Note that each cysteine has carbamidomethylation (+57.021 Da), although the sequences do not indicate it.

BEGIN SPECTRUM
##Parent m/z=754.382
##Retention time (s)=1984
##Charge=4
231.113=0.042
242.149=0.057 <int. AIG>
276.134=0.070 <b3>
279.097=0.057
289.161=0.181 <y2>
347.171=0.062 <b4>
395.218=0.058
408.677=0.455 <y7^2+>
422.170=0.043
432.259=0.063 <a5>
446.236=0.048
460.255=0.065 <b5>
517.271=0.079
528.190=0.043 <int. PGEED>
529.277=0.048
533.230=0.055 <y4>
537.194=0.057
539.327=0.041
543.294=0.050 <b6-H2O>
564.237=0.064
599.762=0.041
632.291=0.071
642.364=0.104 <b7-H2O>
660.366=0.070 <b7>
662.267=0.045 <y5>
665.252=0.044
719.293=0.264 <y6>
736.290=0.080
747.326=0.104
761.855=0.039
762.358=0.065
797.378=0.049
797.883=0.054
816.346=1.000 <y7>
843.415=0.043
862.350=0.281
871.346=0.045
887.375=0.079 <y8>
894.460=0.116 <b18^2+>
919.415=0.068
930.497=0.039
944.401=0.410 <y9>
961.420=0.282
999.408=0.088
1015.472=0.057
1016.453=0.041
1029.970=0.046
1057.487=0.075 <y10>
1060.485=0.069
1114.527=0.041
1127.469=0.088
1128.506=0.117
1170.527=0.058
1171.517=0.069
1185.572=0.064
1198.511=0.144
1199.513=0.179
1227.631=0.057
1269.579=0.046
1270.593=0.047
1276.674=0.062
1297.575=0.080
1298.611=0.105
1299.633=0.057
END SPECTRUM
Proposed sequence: FGAALTVLGDVNGDKLTDVAIGAPGEEDNR
Confidence: confident, 99%
Mods: none | Elemental formula: C129H208N36O47 | Calculated monoisotopic mass: 3013.4993 Da | Bonds covered: 13 of 29 | Protein match: Integrin alpha-M (ITGAM, P11215) | Protein positions: 520-549 | Observed mass: 3013.499 Da | Stretches of unproven order: F1-A3, T6-V7, L8-D18, V19-A20, E27-D28, N29-R30

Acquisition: Sampled organism(s): Homo sapiens. Sample details: material: extracellular vesicles from monocyte-derived macrophages. Proteins were cut into peptides with trypsin. Fragmentation by HCD.